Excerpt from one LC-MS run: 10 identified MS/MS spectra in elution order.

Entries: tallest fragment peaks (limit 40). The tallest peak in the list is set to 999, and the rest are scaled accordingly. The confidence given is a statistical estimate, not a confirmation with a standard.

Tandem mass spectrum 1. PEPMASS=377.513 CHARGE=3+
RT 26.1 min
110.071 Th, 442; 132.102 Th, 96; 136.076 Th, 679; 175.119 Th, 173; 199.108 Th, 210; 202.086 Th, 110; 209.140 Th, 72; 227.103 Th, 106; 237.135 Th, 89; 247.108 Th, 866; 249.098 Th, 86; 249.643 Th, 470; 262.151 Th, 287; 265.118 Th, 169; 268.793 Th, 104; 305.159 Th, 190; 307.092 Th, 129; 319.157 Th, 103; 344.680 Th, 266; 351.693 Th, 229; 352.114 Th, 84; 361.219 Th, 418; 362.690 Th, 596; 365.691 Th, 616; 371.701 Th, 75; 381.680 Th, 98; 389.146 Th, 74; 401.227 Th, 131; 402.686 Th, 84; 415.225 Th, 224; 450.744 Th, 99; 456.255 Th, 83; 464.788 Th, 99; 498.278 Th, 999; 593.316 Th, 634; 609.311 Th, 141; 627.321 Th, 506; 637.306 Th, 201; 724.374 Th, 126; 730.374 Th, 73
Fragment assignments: 175.119: y1; 262.151: y2; 361.219: y3; 498.278: y4; 249.643: y4(2+); 627.321: y5; 724.374: y6; 362.690: y6(2+); 609.311: y5-18; 305.159: y5-18(2+); 389.146: b3-18; 265.118: a2; 199.108: int PE-28; 209.140: int HV-28; 227.103: int PE; 237.135: int HV; 110.071: Imm-H; 136.076: Imm-Y
Match: EYNPEHVSR (confidence 99%)
Measured neutral mass: 1129.517 Da; Order not shown by the fragments: E1-N3

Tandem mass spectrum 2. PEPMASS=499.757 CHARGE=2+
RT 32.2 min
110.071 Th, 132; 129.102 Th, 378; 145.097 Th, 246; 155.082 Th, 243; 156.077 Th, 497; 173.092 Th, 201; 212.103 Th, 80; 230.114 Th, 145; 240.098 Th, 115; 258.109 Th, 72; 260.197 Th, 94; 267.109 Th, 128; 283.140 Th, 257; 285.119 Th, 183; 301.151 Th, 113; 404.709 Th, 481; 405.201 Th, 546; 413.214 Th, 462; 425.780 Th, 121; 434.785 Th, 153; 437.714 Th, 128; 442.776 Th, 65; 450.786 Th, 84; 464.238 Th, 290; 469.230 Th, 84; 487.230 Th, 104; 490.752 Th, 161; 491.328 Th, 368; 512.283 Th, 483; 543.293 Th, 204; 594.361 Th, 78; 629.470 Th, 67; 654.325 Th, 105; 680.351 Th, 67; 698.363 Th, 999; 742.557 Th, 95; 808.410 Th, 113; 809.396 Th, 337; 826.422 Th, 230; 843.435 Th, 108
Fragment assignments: 156.077: y1; 285.119: y2; 413.214: y3; 512.283: y4; 698.363: y5; 826.422: y6; 464.238: y7(2+); 173.092: b2; 301.151: b3; 487.230: b4; 843.435: b7; 267.109: y2-18; 680.351: y5-18; 808.410: y6-18; 809.396: y6-17; 404.709: y6-18(2+); 405.201: y6-17(2+); 155.082: b2-18; 283.140: b3-18; 145.097: a2; 490.752: precursor-18(2+); 212.103: int TQ-18; 230.114: int TQ; 543.293: int WVKE; 110.071: Imm-H
Match: ATQWVKEH (confidence 99%)
Measured neutral mass: 997.499 Da; Order not shown by the fragments: none

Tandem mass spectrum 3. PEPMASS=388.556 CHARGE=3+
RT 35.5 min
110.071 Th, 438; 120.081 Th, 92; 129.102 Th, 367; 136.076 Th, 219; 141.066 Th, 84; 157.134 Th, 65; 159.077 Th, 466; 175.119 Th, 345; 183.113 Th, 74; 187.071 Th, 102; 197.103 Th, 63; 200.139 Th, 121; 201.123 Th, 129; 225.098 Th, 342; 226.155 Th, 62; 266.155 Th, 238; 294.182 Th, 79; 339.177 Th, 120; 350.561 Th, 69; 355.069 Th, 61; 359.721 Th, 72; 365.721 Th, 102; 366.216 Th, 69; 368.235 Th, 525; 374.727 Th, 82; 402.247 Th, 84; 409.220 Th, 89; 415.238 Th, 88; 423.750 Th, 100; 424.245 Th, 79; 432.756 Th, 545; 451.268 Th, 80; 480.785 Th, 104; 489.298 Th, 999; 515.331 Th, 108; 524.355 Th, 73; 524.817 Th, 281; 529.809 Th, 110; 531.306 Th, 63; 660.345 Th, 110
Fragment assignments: 175.119: y1; 451.268: y3; 368.235: y5(2+); 432.756: y6(2+); 489.298: y7(2+); 524.817: y8(2+); 187.071: b2; 359.721: y5-17(2+); 423.750: y6-18(2+); 424.245: y6-17(2+); 480.785: y7-17(2+); 159.077: a2; 136.076: Imm-Y
Match: DALEKRYLR (confidence 99%)
Measured neutral mass: 1162.646 Da; Order not shown by the fragments: K5-R6, Y7-L8

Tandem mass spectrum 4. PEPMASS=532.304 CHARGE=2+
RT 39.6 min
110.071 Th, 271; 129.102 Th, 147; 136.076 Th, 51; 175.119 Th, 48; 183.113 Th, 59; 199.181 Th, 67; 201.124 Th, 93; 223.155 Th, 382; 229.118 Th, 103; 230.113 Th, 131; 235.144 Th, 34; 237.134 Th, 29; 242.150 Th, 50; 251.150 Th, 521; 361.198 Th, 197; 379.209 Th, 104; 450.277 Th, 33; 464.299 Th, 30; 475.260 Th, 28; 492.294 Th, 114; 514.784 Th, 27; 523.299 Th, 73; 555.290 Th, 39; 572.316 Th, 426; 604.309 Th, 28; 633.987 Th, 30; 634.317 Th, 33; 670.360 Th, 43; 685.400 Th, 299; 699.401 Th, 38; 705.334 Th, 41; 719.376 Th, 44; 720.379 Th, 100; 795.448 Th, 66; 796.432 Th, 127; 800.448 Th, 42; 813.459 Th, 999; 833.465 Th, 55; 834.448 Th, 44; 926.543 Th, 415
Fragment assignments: 175.119: y1; 475.260: y4; 572.316: y5; 685.400: y6; 813.459: y7; 926.543: y8; 251.150: b2; 379.209: b3; 492.294: b4; 555.290: y5-17; 795.448: y7-18; 796.432: y7-17; 361.198: b3-18; 223.155: a2; 464.299: a4; 523.299: precursor-18(2+); 242.150: int LQ; 110.071: Imm-H
Match: HLQLPTAQR (confidence 99%)
Measured neutral mass: 1062.593 Da; Order not shown by the fragments: T6-Q8

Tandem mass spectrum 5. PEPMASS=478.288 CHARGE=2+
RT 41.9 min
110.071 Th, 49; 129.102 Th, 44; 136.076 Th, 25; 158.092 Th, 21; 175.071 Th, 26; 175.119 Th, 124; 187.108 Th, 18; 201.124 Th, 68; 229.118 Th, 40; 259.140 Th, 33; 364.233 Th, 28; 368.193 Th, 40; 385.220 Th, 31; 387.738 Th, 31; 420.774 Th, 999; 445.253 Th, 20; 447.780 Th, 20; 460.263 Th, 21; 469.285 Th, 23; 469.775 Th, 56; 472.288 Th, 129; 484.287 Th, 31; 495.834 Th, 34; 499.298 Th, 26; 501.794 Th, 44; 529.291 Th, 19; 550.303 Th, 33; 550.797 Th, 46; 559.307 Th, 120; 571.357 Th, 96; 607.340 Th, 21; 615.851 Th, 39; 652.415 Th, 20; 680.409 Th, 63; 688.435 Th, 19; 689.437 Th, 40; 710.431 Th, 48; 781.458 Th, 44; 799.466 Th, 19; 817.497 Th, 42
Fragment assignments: 175.119: y1; 472.288: y4; 571.357: y5; 364.233: y6(2+); 420.774: y7(2+); 229.118: b2; 385.220: b3; 484.287: b4; 680.409: b6; 781.458: b7; 158.092: y1-17; 259.140: y2-17; 710.431: y6-17; 368.193: b3-17; 201.124: a2; 652.415: a6; 469.285: precursor-18(2+); 469.775: precursor-17(2+)
Match: DLRVPVTR (confidence 99%)
Measured neutral mass: 954.561 Da; Order not shown by the fragments: P5-V6

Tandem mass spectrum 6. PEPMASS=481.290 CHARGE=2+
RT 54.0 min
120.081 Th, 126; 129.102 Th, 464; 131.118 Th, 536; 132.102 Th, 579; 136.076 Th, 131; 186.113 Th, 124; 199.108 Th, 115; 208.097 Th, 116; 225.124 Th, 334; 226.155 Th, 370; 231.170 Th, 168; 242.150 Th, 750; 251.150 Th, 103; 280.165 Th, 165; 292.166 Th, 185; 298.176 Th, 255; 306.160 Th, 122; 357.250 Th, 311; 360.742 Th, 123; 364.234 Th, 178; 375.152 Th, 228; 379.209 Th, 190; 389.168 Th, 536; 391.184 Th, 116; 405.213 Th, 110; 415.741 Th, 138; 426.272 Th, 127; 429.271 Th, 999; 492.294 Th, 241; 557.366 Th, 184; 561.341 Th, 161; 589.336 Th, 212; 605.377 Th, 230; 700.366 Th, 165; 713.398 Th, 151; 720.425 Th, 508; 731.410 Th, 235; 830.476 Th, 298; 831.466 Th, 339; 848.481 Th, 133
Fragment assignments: 132.102: y1; 231.170: y2; 429.271: y4; 557.366: y5; 720.425: y6; 848.481: y7; 242.150: b2; 405.213: b3; 731.410: b6; 830.476: b7; 415.741: b7(2+); 831.466: y7-17; 225.124: b2-17; 713.398: b6-18; 199.108: int PT; 226.155: int KP; 280.165: int PTV-18; 292.166: int YK; 298.176: int PTV; 426.272: int KPTV; 136.076: Imm-Y
Match: LQYKPTVI (confidence 99%)
Measured neutral mass: 960.565 Da; Order not shown by the fragments: P5-T6

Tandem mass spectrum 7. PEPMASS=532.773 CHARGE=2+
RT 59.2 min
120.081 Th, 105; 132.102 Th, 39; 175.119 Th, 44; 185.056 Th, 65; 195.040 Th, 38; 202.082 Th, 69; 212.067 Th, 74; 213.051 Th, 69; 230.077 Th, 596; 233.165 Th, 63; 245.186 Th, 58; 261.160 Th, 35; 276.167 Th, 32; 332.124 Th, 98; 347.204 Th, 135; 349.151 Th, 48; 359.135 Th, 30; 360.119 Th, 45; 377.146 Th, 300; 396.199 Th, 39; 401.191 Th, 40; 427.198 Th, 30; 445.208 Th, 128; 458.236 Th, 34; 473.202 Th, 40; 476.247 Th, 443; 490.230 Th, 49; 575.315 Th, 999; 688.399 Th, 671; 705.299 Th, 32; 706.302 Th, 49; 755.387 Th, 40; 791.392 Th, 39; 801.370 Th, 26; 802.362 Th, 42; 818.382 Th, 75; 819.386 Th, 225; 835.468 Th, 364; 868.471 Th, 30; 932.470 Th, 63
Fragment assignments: 175.119: y1; 276.167: y2; 347.204: y3; 476.247: y4; 575.315: y5; 688.399: y6; 835.468: y7; 230.077: b2; 377.146: b3; 490.230: b4; 458.236: y4-18; 212.067: b2-18; 213.051: b2-17; 359.135: b3-18; 360.119: b3-17; 473.202: b4-17; 202.082: a2; 349.151: a3; 233.165: int FL-28; 261.160: int FL; 120.081: Imm-F
Match: DNFLVEATR (confidence 99%)
Measured neutral mass: 1063.531 Da; Order not shown by the fragments: D1-N2

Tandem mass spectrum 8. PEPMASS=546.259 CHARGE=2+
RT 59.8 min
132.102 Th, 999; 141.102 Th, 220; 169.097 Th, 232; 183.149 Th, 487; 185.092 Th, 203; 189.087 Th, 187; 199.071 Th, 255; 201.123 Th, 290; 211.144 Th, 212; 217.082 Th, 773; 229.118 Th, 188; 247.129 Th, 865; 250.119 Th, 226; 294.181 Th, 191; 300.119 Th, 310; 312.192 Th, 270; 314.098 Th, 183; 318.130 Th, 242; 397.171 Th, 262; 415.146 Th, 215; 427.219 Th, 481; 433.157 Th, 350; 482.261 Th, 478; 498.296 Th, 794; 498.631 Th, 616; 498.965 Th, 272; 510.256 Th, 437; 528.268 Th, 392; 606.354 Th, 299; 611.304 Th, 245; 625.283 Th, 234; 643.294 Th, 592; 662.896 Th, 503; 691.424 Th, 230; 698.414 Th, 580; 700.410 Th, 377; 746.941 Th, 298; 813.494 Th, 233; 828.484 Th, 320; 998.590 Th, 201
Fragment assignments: 132.102: y1; 247.129: y2; 318.130: b3; 528.268: b5; 229.118: y2-18; 300.119: b3-18; 397.171: b4-18; 510.256: b5-18; 611.304: b6-18; 294.181: int PIT-18; 312.192: int PIT; 427.219: int PITD; 433.157: int TDTD; 643.294: int PITDTD
Match: ETSPITDTDL (confidence 85%)
Measured neutral mass: 1090.503 Da; Order not shown by the fragments: E1-S3, P4-I5, T6-T8

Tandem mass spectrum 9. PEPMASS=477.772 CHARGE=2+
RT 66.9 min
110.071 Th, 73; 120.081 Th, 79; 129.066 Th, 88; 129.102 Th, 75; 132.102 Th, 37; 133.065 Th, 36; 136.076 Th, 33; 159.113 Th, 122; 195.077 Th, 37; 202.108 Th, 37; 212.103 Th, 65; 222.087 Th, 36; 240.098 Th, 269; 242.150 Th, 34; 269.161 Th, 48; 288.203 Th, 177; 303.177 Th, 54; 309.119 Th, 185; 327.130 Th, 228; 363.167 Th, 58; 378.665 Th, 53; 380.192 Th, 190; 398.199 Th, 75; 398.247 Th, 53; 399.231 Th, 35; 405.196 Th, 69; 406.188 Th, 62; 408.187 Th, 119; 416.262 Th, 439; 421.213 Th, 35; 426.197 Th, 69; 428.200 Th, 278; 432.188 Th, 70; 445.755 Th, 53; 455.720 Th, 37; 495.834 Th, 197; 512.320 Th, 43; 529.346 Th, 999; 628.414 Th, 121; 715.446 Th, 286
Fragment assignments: 132.102: y1; 288.203: y2; 416.262: y3; 529.346: y4; 628.414: y5; 715.446: y6; 240.098: b2; 327.130: b3; 426.197: b4; 399.231: y3-17; 512.320: y4-17; 222.087: b2-18; 309.119: b3-18; 408.187: b4-18; 212.103: a2; 242.150: int LQ
Match: (pyro)-QQSVLQRI (confidence 99%)
Measured neutral mass: 953.529 Da; Order not shown by the fragments: Q1-Q2

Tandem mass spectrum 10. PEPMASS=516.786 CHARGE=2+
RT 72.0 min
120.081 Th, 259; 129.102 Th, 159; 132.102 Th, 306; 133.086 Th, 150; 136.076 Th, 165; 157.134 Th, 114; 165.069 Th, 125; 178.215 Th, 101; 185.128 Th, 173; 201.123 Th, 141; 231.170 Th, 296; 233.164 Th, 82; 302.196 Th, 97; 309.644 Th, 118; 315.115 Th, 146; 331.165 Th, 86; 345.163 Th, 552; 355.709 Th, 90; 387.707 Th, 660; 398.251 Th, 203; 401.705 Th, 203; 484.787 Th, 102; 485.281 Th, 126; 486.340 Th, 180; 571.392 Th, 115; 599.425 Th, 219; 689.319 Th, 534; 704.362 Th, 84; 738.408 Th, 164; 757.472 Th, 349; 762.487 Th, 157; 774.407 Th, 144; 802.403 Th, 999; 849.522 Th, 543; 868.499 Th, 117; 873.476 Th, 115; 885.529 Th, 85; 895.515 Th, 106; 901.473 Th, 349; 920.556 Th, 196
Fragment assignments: 132.102: y1; 231.170: y2; 571.392: y5; 757.472: y6; 885.529: y7; 309.644: b4(2+); 689.319: b5; 345.163: b5(2+); 802.403: b6; 401.705: b6(2+); 901.473: b7; 868.499: y7-17; 738.408: b6-64; 774.407: a6; 873.476: a7; 484.787: precursor-64(2+); 157.134: int AL-28; 185.128: int AL
Match: M(ox)QWRALVL (confidence 99%)
Measured neutral mass: 1031.557 Da; Order not shown by the fragments: none

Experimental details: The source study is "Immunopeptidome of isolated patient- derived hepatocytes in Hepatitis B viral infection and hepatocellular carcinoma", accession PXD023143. The sample originates from Homo sapiens. Sample conditions: extract: HLA-I bound peptides (immunoprecipitation). Enzyme field: none; sample not digested. Spectra from Orbitrap Fusion Lumos, fragmentation method HCD.